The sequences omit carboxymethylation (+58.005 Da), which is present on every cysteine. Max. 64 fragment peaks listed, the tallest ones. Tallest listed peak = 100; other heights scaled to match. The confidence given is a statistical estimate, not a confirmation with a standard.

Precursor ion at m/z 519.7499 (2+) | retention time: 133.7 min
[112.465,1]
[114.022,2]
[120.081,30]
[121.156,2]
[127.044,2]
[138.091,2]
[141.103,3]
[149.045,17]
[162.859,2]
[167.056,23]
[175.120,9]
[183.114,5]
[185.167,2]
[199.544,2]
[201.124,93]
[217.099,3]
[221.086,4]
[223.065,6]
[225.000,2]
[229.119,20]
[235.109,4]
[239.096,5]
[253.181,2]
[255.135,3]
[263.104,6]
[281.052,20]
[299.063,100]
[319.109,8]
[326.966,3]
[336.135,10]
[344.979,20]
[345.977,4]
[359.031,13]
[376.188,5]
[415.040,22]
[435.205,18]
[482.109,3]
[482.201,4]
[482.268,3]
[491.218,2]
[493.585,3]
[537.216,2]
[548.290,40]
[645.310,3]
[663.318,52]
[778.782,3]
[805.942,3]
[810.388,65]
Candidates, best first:
* DLFDLVCR: 99%
PTMs: only the fixed ones
Chemical formula: C45H71N11O15S
Mass error: +0.1 ppm
Intensity explained: 56%
Bond coverage: 6 of 7
From protein: Merlin (NF2, P35240)
Taxon: Homo sapiens
Measured neutral mass: 1037.485 Da
Order not fixed by the main ion series: D1-L2
Peak identities: y1 +R (175.120) | y2 +C (336.135) | y3 +V (435.205) | y4 +L (548.290) | y5 +D (663.318) | y6 +F (810.388) | b2 +DL (229.119) | b3 +F (376.188) | b4 +D (491.218) | y2-NH3 (319.109) | y5-H2O (645.310) | a2 (201.124) | int(FD-CO) (235.109) | int(FD) (263.104) | F immonium (120.081)

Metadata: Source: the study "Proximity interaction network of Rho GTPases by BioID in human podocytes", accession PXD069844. Organism(s): Homo sapiens. Sample conditions: material: immortalized podocytes, streptavidin pulldown; treatment: BioID bait Rac1; genotype: wild type. The sample was digested using trypsin. Instrument used: Orbitrap Fusion.